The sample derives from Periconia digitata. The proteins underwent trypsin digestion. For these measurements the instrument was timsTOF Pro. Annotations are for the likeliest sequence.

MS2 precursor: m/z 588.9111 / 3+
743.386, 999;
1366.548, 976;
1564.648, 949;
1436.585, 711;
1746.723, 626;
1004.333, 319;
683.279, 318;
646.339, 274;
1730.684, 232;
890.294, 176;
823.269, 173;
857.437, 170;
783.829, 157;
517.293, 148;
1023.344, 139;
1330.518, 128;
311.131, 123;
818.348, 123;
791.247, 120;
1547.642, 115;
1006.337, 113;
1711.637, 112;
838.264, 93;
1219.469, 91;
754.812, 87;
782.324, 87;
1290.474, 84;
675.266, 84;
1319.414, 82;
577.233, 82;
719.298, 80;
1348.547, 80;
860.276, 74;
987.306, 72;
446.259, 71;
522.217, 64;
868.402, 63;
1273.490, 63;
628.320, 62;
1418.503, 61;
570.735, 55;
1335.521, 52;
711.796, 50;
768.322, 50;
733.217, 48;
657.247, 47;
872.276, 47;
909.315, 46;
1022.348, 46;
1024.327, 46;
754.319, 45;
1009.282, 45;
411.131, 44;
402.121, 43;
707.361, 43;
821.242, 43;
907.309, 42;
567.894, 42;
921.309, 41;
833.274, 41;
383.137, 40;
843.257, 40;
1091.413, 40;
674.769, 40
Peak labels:
mz,ion
446.259,y4
517.293,y5
646.339,y6
743.386,y7
857.437,y8
683.279,y13(2+)
1436.585,y14
754.319,y15(2+)
1564.648,y16
522.217,y16(3+)
818.348,y17(2+)
1022.348,b11
628.320,y6-18
1348.547,y13-17
674.769,y13-17(2+)
1547.642,y16-17
311.131,b4-18
890.294,b10-18
1004.333,b11-18
Suggested sequence: EAGAAPEASANPEAVAEK plus an iron(III) ion in place of three protons (+52.911 Da), site not determined (confidence 90%)
Protein match: AMP-activated protein kinase glycogen-binding domain-containing protein (PDIGIT_LOCUS15635, A0A9W4USU9); Location: 457-474; Organism: Periconia digitata; Measured neutral mass: 1763.711 Da